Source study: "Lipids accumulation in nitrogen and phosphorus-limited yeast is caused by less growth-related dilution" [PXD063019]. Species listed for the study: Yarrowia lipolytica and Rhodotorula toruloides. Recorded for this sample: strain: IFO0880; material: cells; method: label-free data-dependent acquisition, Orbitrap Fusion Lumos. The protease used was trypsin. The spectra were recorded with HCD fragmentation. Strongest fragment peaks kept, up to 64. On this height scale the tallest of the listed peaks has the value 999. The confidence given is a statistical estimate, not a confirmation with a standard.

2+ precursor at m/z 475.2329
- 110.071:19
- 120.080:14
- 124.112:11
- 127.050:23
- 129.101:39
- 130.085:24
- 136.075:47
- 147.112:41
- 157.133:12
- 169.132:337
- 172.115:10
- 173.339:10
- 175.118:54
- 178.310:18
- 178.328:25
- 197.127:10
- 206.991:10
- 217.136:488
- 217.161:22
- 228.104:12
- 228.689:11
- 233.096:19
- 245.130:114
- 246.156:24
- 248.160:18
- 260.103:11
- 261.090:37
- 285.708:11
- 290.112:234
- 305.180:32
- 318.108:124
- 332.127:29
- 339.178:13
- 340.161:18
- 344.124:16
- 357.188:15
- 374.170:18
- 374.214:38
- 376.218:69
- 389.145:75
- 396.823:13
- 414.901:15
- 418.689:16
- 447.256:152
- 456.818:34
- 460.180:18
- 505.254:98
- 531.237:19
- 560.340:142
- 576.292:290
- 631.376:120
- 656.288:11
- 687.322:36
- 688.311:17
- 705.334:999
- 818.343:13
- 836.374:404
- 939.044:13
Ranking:
#1 IMEAMQAR | 99%
Modified residues: none
Mass error: -0.9 ppm
Share of listed intensity explained: 59%
Cleavages seen: 7 of 7
Observed mass: 948.451 Da
Order taken from the database: none
Ions assigned: y6 = 705.334 | a2 = 217.136 | y7 = 836.374 | y5 = 576.292 | b2 = 245.130 | y4 = 505.254 | y1 = 175.118 | y3 = 374.214 | internal-ME = 261.090 | y6-H2O = 687.322 | internal-MEA = 332.127 | y2 = 246.156 | internal-ME-CO = 233.096 | b3 = 374.170 | y6-NH3 = 688.311 | y7++ = 418.689 | y3-NH3 = 357.188